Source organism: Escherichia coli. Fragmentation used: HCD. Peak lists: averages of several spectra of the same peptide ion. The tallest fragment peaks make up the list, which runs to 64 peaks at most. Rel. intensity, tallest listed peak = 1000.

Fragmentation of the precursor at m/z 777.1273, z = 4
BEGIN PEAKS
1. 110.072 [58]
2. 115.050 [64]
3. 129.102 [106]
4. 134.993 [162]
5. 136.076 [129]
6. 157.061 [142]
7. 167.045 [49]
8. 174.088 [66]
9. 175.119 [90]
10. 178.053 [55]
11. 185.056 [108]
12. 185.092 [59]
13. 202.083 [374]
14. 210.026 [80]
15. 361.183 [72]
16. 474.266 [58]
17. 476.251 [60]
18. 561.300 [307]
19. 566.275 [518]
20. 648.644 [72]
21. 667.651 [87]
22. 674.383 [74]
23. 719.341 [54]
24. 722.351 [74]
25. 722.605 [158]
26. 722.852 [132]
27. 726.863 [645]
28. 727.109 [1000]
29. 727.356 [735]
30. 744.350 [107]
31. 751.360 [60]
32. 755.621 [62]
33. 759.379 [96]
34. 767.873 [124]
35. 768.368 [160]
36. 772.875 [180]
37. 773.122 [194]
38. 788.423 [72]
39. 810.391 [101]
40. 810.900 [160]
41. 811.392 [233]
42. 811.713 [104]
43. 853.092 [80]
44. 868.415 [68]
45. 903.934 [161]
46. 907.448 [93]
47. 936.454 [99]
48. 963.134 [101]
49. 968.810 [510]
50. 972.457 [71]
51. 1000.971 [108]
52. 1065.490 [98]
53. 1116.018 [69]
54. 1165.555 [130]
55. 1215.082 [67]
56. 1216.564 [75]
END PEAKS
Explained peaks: 175.119 [y1 +R], 361.183 [y3 +GE], 474.266 [y4 +L], 561.300 [y5 +S], 674.383 [y6 +I], 788.423 [y7 +N], 476.251 [y8++ +Y], 810.900 [y14++], 868.415 [y15++ +D], 903.934 [y16++ +A], 972.457 [y17++ +H], 648.644 [y17+++], 1000.971 [y18++ +G], 667.651 [y18+++], 1065.490 [y19++ +E], 1165.555 [y21++ +TV], 1215.082 [y22++ +V], 810.391 [y22+++], 853.092 [y23+++ +K], 907.448 [y24+++ +Y], 936.454 [y25+++ +S], 968.810 [y26+++ +P], 726.863 [y26++++], 202.083 [b2 +SN], 1216.564 [b22++], 185.056 [b2-NH3], 174.088 [a2], 772.875 [prec-NH3++++], 185.092 [PS internal], 110.072 [immonium H], 136.076 [immonium Y], 727.109 [y26++++ isotope], 727.356 [y26++++ 2nd isotope], 773.122 [prec-NH3++++ isotope], 811.392 [y14++ isotope]
Interpretation: SNPSYKVTVEGHADERGTPEYNISLGER 0.99
Modifications: none
Molecular formula: C132H205N39O48
Explained intensity: 72%
Protein's organism: Escherichia coli